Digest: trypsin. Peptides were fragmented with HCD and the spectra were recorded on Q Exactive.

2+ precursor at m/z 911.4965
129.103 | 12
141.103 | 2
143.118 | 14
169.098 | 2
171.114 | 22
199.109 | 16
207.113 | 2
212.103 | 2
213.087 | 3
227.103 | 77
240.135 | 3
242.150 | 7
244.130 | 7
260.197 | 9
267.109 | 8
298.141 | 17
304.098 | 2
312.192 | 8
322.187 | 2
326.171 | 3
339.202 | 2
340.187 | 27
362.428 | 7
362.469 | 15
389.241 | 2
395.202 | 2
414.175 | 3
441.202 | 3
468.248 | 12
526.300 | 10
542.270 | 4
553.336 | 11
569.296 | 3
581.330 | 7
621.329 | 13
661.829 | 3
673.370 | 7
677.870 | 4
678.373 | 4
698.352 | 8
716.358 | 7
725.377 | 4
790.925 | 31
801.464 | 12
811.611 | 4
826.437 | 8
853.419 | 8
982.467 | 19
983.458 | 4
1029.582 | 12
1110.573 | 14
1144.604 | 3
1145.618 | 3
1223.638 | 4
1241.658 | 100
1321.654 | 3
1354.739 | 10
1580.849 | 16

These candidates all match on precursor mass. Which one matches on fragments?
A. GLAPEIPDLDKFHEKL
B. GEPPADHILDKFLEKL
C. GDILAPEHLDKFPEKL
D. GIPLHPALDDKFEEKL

The peptide is GLAPEIPDLDKFHEKL (A). Matched b and y ions per candidate: 20 for A, 2 for B, 2 for C and 4 for D.

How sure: 99%
Labelled peaks: 141.103: AP-28 internal; 143.118: a2; 169.098: AP internal; 171.114: b2; 199.109: PE-28 internal; 213.087: PD internal; 227.103: PE internal; 242.150: b3; 244.130: DK internal; 260.197: y2; 267.109: HE internal; 298.141: APE internal; 326.171: IPD internal; 339.202: b4; 340.187: PEI internal; 389.241: y3; 395.202: HEK internal; 441.202: PDLD internal; 468.248: b5; 526.300: y4; 542.270: KFHE internal; 553.336: a6; 569.296: PDLDK internal; 581.330: b6; 621.329: y10^2; 673.370: y5; 677.870: y11^2; 678.373: b7; 790.925: y13^2; 801.464: y6; 826.437: y14^2; 1029.582: y8; 1144.604: y9; 1223.638: y10-18; 1241.658: y10; 1354.739: y11; 1580.849: y13